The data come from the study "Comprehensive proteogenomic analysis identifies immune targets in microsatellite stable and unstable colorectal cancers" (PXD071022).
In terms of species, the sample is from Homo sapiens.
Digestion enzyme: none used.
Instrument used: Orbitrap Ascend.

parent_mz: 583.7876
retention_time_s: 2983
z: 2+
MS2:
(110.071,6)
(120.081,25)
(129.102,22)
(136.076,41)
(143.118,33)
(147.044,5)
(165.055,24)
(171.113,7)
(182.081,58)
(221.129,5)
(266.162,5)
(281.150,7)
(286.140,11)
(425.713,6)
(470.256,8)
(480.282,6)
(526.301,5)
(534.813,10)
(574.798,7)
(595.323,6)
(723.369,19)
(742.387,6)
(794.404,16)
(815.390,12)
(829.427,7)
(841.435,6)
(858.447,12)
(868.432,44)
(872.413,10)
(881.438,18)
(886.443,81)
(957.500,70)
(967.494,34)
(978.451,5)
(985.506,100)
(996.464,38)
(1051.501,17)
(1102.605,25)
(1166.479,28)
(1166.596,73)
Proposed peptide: GLDSANEKGLY (prob. 99%)
Mods: none
Calculated mass: 1165.5615 Da
Bond coverage: 8 of 10
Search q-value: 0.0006
Protein match: Peptidyl-prolyl cis-trans isomerase FKBP5 (FKBP5, Q13451)
Location: 345-355
Organism: Homo sapiens
Fragment assignments: immonium Y = 136.076, a2 = 143.118, b2 = 171.113, y1 = 182.081, b3 = 286.140, y4 = 480.282, y6 = 723.369, y7 = 794.404, b8 = 815.390, b9 = 872.413, y8 = 881.438, a10 = 957.500, b10-H2O = 967.494, y9-H2O = 978.451, b10 = 985.506, y9 = 996.464
Likely co-fragmented peptide: HKVETFSGVY/2 at m/z 583.80, with b2 = 266.162, y2 = 281.150, b5 = 595.323, b6 = 742.387, b7 = 829.427, b8 = 886.443